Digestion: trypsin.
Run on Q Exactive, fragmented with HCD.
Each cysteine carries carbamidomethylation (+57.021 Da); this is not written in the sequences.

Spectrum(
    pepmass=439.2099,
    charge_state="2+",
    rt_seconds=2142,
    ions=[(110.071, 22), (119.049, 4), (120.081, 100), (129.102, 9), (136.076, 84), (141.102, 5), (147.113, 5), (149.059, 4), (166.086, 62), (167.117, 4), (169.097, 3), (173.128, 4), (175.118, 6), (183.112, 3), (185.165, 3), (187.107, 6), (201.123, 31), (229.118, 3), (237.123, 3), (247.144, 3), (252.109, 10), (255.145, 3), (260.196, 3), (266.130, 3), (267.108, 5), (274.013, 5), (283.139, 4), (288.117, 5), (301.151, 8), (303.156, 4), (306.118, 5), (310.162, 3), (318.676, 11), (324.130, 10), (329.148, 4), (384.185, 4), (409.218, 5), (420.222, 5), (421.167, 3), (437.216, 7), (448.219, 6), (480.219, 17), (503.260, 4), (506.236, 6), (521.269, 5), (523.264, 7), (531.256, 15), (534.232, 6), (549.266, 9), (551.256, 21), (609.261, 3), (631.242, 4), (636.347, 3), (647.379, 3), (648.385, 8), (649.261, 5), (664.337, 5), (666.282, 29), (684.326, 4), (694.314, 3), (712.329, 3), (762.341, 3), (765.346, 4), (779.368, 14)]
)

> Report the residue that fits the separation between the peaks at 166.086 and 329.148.
With a residue mass of 163.063, tyrosine (Y) matches the gap of 163.062.

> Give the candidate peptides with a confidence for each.
KGDFTYF (confidence 90%)

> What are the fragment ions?
imm(F) (120.081), imm(Y) (136.076), y1 (166.086), b5-H2O (531.256), b5 (549.266), b3 (301.151), b4 (448.219), a5 (521.269), a4 (420.222), y2 (329.148), b3-H2O (283.139), b6-H2O (694.314), b6 (712.329), b5-H2O^2 (266.130), b2-NH3 (169.097)

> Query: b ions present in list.
b3, b4, b5 and b6.

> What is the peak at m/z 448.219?
Peak at m/z 448.219, assigned b4: the first 4 residues (KGDF), charge 1+.